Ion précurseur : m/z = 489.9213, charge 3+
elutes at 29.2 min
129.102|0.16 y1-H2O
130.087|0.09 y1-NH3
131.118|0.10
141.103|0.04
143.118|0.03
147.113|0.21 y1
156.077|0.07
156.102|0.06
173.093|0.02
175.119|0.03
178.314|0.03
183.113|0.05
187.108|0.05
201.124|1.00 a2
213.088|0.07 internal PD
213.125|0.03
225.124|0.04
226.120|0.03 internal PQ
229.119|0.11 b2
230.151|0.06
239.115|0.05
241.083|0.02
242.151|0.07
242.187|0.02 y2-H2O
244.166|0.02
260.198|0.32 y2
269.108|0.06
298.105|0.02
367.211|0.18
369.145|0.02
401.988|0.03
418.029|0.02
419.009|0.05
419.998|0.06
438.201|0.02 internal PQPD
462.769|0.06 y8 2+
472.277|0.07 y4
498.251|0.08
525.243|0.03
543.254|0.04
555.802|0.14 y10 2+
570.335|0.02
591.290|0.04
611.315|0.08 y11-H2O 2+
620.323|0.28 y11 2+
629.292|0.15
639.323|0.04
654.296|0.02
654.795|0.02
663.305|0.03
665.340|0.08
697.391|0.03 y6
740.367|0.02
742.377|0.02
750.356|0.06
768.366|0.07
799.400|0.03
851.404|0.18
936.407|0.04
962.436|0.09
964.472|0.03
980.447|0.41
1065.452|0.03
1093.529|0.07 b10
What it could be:
* DIEGEARPQPDIK	very strong
Modified residues: none | Monoisotopic mass: 1466.7365 Da | Bond coverage: 8 of 12 | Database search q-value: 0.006 | Precursor neutral mass: 1466.742 Da | Order not fixed by the main ion series: D1-I2, G4-E5, A6-R7, P8-Q9

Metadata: Recorded for this sample: organism: Arabidopsis thaliana; material: recombinant DMC1 protein purified from Escherichia coli; treatment: in vitro ubiquitination assay. Proteins were subjected to digestion with trypsin. The mass spectrometer used for acquisition was Orbitrap Fusion Lumos.